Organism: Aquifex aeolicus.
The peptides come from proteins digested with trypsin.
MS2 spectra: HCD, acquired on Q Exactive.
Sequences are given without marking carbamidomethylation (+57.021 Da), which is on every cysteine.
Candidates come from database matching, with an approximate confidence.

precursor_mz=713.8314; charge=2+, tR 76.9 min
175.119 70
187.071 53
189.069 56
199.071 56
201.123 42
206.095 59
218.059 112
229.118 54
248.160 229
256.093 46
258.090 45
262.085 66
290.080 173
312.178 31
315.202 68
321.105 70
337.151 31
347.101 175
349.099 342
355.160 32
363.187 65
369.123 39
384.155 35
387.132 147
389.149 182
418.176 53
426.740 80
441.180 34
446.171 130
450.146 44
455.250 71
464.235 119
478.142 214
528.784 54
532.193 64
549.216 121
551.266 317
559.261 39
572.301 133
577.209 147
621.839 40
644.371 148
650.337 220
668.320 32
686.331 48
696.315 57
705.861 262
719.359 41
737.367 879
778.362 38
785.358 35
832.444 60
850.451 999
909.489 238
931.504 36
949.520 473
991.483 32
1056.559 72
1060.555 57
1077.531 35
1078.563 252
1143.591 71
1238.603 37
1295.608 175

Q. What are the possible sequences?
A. MGCEVISVSTDTK (confidence 0.99)

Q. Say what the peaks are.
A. 248.160 y2, 363.187 y3, 464.235 y4, 551.266 y5, 650.337 y6, 737.367 y7, 850.451 y8, 949.520 y9, 1078.563 y10, 1238.603 y11, 1295.608 y12, 189.069 b2, 349.099 b3, 478.142 b4, 577.209 b5, 719.359 y7-18, 832.444 y8-18, 931.504 y9-18, 1060.555 y10-18, 321.105 a3, 450.146 a4, 549.216 a5, 201.123 int IS, 218.059 int GC, 229.118 int EV, 262.085 int CE-28, 290.080 int CE, 347.101 int GCE, 389.149 int CEV, 446.171 int GCEV

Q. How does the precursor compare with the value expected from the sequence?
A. Calc. m/z 713.8313, error +0.2 ppm.

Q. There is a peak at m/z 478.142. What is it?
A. It is b4 at m/z 478.142: the first 4 residues (MGCE), charge 1+.

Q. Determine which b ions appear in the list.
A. b2, b3, b4 and b5.